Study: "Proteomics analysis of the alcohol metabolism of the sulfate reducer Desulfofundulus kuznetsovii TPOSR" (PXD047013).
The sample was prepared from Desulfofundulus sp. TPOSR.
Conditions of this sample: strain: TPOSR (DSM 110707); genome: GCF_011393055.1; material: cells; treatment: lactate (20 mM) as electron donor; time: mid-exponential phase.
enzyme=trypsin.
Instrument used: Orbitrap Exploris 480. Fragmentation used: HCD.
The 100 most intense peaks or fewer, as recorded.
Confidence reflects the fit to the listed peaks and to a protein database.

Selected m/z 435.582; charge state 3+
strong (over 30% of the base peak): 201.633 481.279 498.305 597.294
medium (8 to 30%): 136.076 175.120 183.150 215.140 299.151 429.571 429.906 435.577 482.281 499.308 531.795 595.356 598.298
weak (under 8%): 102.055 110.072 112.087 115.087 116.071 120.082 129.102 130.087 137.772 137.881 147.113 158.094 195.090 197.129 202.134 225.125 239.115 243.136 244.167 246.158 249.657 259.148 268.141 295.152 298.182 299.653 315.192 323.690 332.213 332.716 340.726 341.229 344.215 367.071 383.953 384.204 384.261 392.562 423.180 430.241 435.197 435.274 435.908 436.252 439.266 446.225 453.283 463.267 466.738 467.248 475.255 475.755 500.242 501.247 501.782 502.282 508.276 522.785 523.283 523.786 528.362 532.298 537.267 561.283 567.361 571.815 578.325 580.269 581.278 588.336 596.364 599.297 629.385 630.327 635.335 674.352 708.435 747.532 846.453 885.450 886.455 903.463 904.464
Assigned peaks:
y1	175.120
y4	500.242
y5	597.294
y5++	299.151
b4	384.261
b5	498.305
b5++	249.657
b6	595.356
b6++	298.182
b7	708.435
y1-NH3	158.094
y2-NH3	295.152
y5-NH3	580.269
b5-NH3	481.279
b6-NH3	578.325
a6	567.361
int(PGMH)	423.180
imm(H)	110.072
imm(R-NH3)	112.087
y5++ isotope	299.653
b5-NH3 isotope	482.281
b5 isotope	499.308
y4 isotope	501.247
y5-NH3 isotope	581.278
b6 isotope	596.364
y5 isotope	598.298
y5 2nd isotope	599.297
Sequence: KLAANPIPGMHR
Confidence: 99%
Chemical formula: C57H97N19O14S
Monoisotopic mass: 1303.7183 Da
Intensity explained: 52%
Bonds covered: 6 of 11
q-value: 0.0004
Protein match: Aspartate aminotransferase (SAMN02745219_03478, A0A1M6MMJ2)
Precursor neutral mass: 1303.724 Da
Order taken from the database: K1-A4, G9-H11